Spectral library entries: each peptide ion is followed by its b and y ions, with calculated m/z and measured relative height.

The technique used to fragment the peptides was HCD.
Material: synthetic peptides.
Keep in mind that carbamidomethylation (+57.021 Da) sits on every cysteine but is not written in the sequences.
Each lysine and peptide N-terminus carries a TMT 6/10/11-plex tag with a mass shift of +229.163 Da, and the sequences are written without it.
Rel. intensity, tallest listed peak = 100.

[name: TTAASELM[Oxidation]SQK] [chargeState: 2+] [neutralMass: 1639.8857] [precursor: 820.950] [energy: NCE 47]
Product m/z|norm. int.|Annotation
331.2179|98|b1
376.2757|81|y1
432.2656|87|b2
503.3027|100|b3
574.3398|76|b4
591.3663|42|y3
661.3718|53|b5
790.4144|57|b6
903.4985|13|b7
END

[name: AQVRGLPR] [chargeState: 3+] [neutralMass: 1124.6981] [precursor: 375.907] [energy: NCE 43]
Product m/z|norm. int.|Annotation
136.5895|3|y2^2
175.1190|99|y1
272.1717|66|y2
299.6928|3|y5^2
301.2073|95|b1
342.7213|49|b4^2
349.2270|7|y6^2
371.2321|45|b5^2
385.2558|12|y3
413.2563|12|y7^2
427.7741|11|b6^2
429.2659|100|b2
442.2773|92|y4
528.3343|20|b3
END

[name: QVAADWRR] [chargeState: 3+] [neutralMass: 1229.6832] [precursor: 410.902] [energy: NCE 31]
Product m/z|norm. int.|Annotation
175.1190|37|y1
259.1533|100|y3^2
316.6668|1|y4^2
331.2201|1|y2
358.2288|14|b1
437.2381|2|y7^2
457.2972|13|b2
517.2994|2|y3
528.3343|7|b3
528.7930|2|b7^2
599.3714|3|b4
714.3984|38|b5
END

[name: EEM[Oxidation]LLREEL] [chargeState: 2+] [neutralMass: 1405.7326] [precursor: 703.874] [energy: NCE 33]
Product m/z|norm. int.|Annotation
132.1019|21|y1
359.2128|71|b1
390.1871|13|y3
488.2554|69|b2
509.2837|59|b6^2
546.2882|27|y4
573.8049|35|b7^2
635.2908|29|b3
638.3262|100|b8^2
659.3723|30|y5
748.3749|57|b4
772.4564|26|y6
861.4589|41|b5
919.4918|14|y7
1048.5343|17|y8
END

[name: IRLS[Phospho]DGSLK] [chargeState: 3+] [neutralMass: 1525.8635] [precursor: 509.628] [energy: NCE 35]
Product m/z|norm. int.|Annotation
245.1835|6|y2^2
250.1813|31|b2^2
306.7234|6|b3^2
343.2543|6|b1
376.2757|100|y1
447.7360|27|b5^2
476.2467|9|b6^2
489.3598|55|y2
499.3554|4|b2
519.7628|7|b7^2
576.3918|21|y3
633.4133|71|y4
748.4402|17|y5
END

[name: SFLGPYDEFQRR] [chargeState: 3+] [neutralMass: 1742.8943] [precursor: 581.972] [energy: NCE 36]
Product m/z|norm. int.|Annotation
175.1190|37|y1
303.6772|22|y4^2
317.2022|14|b1
368.1985|81|y5^2
425.7119|6|y6^2
464.2707|38|b2
555.7700|5|y8^2
577.3547|38|b3
584.2807|10|y9^2
634.3762|100|b4
640.8228|6|y10^2
714.3569|9|y11^2
735.3896|10|y5
785.3986|15|b11^2
850.4166|4|y6
894.4922|4|b6
1009.5192|30|b7
1138.5618|7|b8
END

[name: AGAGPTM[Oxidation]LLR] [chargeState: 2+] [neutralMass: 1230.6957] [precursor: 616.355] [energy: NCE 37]
Product m/z|norm. int.|Annotation
175.1190|100|y1
288.2030|7|y2
301.2073|29|b1
358.2288|17|b2
429.2659|23|b3
486.2874|36|b4
583.3401|4|b5
684.3878|29|b6
803.4444|3|y7
831.4232|16|b7
874.4815|2|y8
931.5030|4|y9
944.5073|7|b8
END

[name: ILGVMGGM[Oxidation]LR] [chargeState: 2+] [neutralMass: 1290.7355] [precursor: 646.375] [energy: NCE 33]
Product m/z|norm. int.|Annotation
175.1190|73|y1
288.2030|12|y2
343.2543|100|b1
456.3383|50|b2
513.3598|23|b3
549.2814|7|y5
612.4282|27|b4
680.3218|13|y6
743.4687|20|b5
800.4902|12|b6
836.4117|30|y8
857.5116|25|b7
949.4958|28|y9
1004.5470|11|b8
END

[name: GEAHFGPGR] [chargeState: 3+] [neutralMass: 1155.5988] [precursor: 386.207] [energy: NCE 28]
Product m/z|norm. int.|Annotation
165.1002|2|y3^2
175.1190|8|y1
193.6110|3|y4^2
232.1404|1|y2
267.1452|2|y5^2
287.1917|2|b1
312.6688|63|b4^2
329.1932|20|y3
335.6746|11|y6^2
371.1932|7|y7^2
414.7137|11|b6^2
416.2343|34|b2
487.2714|100|b3
491.7508|3|b8^2
533.2831|85|y5
624.3303|22|b4
670.3420|2|y6
END